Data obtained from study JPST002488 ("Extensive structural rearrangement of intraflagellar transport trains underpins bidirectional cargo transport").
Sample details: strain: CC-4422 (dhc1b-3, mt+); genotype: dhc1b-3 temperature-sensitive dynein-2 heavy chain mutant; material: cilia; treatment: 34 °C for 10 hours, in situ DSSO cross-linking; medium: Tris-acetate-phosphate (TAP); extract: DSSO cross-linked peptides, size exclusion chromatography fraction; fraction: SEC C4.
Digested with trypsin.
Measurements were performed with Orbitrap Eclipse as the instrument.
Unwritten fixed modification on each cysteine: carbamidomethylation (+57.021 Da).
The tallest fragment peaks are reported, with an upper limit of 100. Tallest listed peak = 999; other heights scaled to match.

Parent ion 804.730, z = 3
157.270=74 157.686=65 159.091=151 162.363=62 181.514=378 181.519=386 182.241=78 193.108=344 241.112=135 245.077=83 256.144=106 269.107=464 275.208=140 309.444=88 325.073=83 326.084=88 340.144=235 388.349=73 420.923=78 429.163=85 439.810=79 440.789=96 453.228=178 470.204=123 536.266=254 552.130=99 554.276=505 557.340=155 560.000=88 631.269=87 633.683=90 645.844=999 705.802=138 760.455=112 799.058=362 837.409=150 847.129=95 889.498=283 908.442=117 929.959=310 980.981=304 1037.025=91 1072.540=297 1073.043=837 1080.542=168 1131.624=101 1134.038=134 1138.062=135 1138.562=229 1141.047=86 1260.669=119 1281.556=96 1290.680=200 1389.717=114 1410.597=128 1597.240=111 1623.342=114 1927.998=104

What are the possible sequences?
HMALTPWADEEEIEEEVKKK
Match probability: 0.99

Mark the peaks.
275.208 is y2; 760.455 is y6; 889.498 is y7; 1131.624 is y9; 1260.669 is y10; 1389.717 is y11; 929.959 is y15²⁺; 1037.025 is y17²⁺; 1072.540 is y18²⁺; 1138.062 is y19²⁺; 269.107 is b2; 340.144 is b3; 453.228 is b4; 554.276 is b5; 837.409 is b7; 908.442 is b8; 1281.556 is b11; 1410.597 is b12; 705.802 is b12²⁺; 536.266 is b5-H2O; 241.112 is a2; 799.058 is precursor-NH3³⁺; 245.077 is int. DE; 470.204 is int. PWAD; 159.091 is imm. W; 1138.562 is y19²⁺ isotope